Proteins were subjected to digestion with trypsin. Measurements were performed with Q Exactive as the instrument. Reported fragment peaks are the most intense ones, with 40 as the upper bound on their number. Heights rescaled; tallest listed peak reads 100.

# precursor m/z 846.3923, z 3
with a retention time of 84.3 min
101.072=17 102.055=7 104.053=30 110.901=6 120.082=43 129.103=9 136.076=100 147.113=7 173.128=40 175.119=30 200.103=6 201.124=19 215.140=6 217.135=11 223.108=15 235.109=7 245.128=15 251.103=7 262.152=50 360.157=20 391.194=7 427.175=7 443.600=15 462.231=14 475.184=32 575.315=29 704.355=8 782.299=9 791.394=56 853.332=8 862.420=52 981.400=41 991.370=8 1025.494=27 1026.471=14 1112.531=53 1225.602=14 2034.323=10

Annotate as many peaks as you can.
Imm-Q (101.072), Imm-E (102.055), Imm-M (104.053), Imm-F (120.082), Imm-Y (136.076), a2 (173.128), y1 (175.119), int AQ (200.103), b2 (201.124), y4-NH3^2+ (223.108), int YA (235.109), y2-NH3 (245.128), int SY (251.103), y2 (262.152), int PFD (360.157), y3 (391.194), y4 (462.231), int PFDD (475.184), y5 (575.315), y6 (704.355), y7 (791.394), y8 (862.420), y9 (1025.494), y10 (1112.531), y11 (1225.602)

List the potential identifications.
SLPFDDSGYAQMLSYASELAESR (secure, 99%)

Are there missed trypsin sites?
Zero missed sites.

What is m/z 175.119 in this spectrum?
It is y1 at m/z 175.119: the last residue (R), charge 1+.

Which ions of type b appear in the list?
b2.

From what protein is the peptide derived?
endopeptidase La (FUT82_01000, A0AAE6M5Z7, Treponema phagedenis), residues 498 to 520; it is shared, with other genes numbering 1.